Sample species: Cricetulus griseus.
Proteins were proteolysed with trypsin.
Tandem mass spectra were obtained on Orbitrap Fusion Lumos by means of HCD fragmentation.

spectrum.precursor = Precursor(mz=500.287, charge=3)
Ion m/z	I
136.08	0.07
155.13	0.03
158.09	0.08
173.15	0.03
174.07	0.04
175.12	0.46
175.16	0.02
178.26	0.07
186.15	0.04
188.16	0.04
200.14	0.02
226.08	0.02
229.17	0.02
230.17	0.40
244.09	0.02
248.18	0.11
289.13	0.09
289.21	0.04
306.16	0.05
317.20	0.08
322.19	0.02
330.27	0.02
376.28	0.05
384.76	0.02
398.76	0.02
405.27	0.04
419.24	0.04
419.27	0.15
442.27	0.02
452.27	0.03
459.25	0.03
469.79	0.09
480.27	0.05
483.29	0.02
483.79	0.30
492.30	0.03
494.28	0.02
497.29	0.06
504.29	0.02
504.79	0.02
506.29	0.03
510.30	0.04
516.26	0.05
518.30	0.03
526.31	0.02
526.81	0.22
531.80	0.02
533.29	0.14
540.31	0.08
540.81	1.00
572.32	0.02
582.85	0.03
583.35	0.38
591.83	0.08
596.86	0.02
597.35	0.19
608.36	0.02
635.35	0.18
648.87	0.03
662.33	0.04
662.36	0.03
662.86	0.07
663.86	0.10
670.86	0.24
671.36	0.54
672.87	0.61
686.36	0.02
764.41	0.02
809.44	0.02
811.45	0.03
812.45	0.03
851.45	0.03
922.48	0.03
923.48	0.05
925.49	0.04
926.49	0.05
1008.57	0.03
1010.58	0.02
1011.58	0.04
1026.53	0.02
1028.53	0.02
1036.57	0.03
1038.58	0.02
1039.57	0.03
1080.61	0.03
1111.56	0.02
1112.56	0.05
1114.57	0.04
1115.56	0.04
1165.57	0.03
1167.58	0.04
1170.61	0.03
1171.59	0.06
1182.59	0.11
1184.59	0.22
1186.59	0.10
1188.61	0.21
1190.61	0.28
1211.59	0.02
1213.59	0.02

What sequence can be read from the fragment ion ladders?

The 3+ precursor at m/z 500.287 corresponds to a neutral mass of 1497.839 Da.

y ladder (C-terminus first), start = water + proton (19.018):
y1 175.12: +156.10 = R
y2 306.16: +131.04 = M
y3 419.24: +113.08 = L/I
y4 533.29: +114.05 = N
y5 662.33: +129.04 = E
MH+ - last y ion: 836.52 = residues not identified by this step

Beginning at a proton (1.007), read the b ions from the N-terminus:
b1 317.20: +316.19 = S with the terminal +229.16
b2 480.27: +163.07 = Y
b(n) 1080.61: +600.34 = residues not identified by this step
Difference between MH+ less water and the last b ion: 400.23 = residues not identified by this step

Between the cleavages of b 480.27 and y 662.33, by the precursor mass: 357.25 = K(+229.16)

Peptide match (+229.16)-SYK(+229.16)ENIMR; calc. mass 1497.838 Da. The mass differences alone cannot distinguish L from I.

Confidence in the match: 99%
Identified fragments:
m/z 175.12: y1
m/z 306.16: y2
m/z 419.24: y3
m/z 533.29: y4
m/z 662.33: y5
m/z 510.30: y6^2+
m/z 591.83: y7^2+
m/z 317.20: b1
m/z 480.27: b2
m/z 419.27: b3^2+
m/z 483.79: b4^2+
m/z 1080.61: b5
m/z 540.81: b5^2+
m/z 597.35: b6^2+
m/z 158.09: y1-NH3
m/z 289.13: y2-NH3
m/z 516.26: y4-NH3
m/z 531.80: b5-H2O^2+
m/z 289.21: a1
m/z 452.27: a2
m/z 494.28: precursor-H2O^3+
m/z 764.41: YK(+229.16)EN internal
m/z 136.08: imm(Y)
m/z 230.17: intact tag